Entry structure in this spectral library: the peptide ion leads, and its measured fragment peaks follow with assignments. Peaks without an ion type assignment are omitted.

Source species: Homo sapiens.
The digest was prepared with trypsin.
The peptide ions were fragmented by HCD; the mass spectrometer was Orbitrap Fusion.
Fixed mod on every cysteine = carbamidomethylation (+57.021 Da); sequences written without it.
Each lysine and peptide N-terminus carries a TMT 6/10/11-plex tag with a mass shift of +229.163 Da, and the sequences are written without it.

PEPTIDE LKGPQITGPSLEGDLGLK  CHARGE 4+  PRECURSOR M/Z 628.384
Peak: 143.1178 / 3 [int LG-CO]
Peak: 157.0974 / 3 [int PS-CO]
Peak: 167.0809 / 6 [int PS-H2O]
Peak: 171.1125 / 3 [int LG]
Peak: 185.0914 / 3 [int PS]
Peak: 201.1233 / 6 [int SL]
Peak: 224.1022 / 7 [int GPS-H2O]
Peak: 230.1695 / 17 [whole tag]
Peak: 242.1120 / 4 [int GPS]
Peak: 243.1332 / 4 [int LE]
Peak: 284.0870 / 5 [int EGD-H2O]
Peak: 302.0974 / 3 [int EGD]
Peak: 343.2546 / 4 [b1]
Peak: 376.2750 / 64 [y1]
Peak: 379.2722 / 3 [b3^2]
Peak: 489.3589 / 29 [y2]
Peak: 491.8253 / 43 [b5^2]
Peak: 546.3798 / 100 [y3]
Peak: 548.3680 / 38 [b6^2]
Peak: 589.8882 / 6 [b7-H2O^2]
Peak: 598.8911 / 45 [b7^2]
Peak: 618.3992 / 9 [b8-H2O^2]
Peak: 659.4684 / 10 [y4]
Peak: 675.9271 / 7 [b9^2]
Peak: 700.5117 / 5 [b2]
Peak: 710.4385 / 37 [b10-H2O^2]
Peak: 719.4434 / 41 [b10^2]
Peak: 757.5290 / 3 [b3]
Peak: 766.9812 / 8 [b11-H2O^2]
Peak: 767.4793 / 8 [b11-NH3^2]
Peak: 774.4963 / 4 [y5]
Peak: 775.9883 / 4 [b11^2]
Peak: 776.4838 / 7 [b11^2+i]
Peak: 831.5107 / 9 [y6]
Peak: 840.5115 / 4 [b12^2]
Peak: 926.5319 / 22 [b14^2]
Peak: 954.6429 / 3 [a5]
Peak: 960.5440 / 3 [y7]
Peak: 982.6429 / 7 [b5]
Peak: 1196.7673 / 5 [b7]
Peak: 1253.7876 / 5 [b8]
Match probability: 99%